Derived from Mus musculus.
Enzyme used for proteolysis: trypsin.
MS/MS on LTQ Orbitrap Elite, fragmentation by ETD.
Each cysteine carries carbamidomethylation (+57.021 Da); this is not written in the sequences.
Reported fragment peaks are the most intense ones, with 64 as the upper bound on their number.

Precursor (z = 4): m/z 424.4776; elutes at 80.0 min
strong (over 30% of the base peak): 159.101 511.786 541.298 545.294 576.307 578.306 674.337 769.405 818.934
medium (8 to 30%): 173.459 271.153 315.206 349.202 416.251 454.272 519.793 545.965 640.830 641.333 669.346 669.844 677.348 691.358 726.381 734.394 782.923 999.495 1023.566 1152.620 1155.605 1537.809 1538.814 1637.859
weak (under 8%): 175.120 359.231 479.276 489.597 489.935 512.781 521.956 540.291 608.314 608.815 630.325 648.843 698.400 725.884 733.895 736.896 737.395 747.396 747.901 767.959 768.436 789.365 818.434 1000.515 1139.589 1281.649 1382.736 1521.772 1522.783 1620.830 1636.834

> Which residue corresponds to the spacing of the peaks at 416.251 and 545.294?
For a gap of 129.043, the match is glutamate (E), with residue mass 129.043.

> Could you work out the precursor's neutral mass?
Mass (neutral) 1693.881 Da, computed as (m/z − 1.00728) × 4.

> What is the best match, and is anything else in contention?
{"DLLGEEDIPREPRR": "99%"}

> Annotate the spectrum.
mz,ion
175.120,y1
159.101,z1
315.206,z2
541.298,z4
271.153,z4++
349.202,z5++
454.272,z7++
511.786,z8++
576.307,z9++
640.830,z10++
669.346,z11++
725.884,z12++
521.956,z13+++
359.231,c3
416.251,c4
545.294,c5
674.337,c6
789.365,c7
999.495,c9
1155.605,c10
578.306,c10++
691.358,c12++
1537.809,c13
769.405,c13++
1023.566,z8+H
1152.620,z9+H
641.333,z10++ 13C
669.844,z11++ 13C

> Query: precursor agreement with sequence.
m/z (calc) = 424.4760; error = +3.9 ppm.

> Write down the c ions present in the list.
c3, c4, c5, c6, c7, c9, c10, c12 and c13.

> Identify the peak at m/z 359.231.
The m/z 359.231 peak is c3, meaning the first 3 residues (DLL), charge 1+.

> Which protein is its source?
Disks large homolog 4 (Dlg4, Q62108), residues 300 to 313.